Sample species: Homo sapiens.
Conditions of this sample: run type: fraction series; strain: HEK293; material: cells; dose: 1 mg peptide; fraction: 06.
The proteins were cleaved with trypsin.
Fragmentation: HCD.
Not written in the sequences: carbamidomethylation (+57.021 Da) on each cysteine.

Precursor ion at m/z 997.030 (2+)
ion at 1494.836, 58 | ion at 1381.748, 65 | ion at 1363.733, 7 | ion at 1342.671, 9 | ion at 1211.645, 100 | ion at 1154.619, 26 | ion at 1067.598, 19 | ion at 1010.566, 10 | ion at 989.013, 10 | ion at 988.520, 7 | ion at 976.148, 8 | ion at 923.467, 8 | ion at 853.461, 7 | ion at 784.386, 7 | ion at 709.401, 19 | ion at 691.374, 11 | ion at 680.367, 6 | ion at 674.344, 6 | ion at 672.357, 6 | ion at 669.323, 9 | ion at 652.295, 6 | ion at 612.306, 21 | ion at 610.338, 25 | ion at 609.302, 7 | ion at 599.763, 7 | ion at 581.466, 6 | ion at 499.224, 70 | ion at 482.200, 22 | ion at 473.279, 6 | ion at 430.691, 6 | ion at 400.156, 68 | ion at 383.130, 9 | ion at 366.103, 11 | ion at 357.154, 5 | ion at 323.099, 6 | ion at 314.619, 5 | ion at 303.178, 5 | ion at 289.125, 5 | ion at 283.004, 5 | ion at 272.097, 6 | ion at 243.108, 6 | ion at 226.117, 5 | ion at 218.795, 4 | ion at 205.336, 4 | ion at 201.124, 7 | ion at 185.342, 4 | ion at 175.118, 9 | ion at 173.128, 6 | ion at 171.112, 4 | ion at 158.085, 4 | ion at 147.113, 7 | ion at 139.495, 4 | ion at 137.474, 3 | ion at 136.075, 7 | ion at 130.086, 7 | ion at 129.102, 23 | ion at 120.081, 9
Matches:
1. (carb)-NNQVLGIGSGSTIVHAVQR, confident
Modified residues: carbamylation on the N-terminus; Chemical formula: C83H141N29O28; Intensity explained: 74%; Backbone bonds with an ion: 14 of 18; Protein: Ribose-5-phosphate isomerase (RPIA, P49247); Residues: 96-114; Stretches of unproven order: N1-N2, S11-I13, A16-V17
Identified fragments: 175.118 [y1]; 303.178 [y2]; 473.279 [y4]; 610.338 [y5]; 709.401 [y6]; 1010.566 [y9]; 1067.598 [y10]; 1154.619 [y11]; 1211.645 [y12]; 1381.748 [y14]; 691.374 [y14^2]; 1494.836 [y15]; 272.097 [b2]; 400.156 [b3]; 499.224 [b4]; 612.306 [b5]; 669.323 [b6]; 1363.733 [y14-H2O]; 383.130 [b3-NH3]; 482.200 [b4-NH3]; 652.295 [b6-NH3]; 988.520 [precursor-NH3^2]; 171.112 [internal-LG]; 243.108 [internal-NQ]; 989.013 [precursor-NH3^2 13C]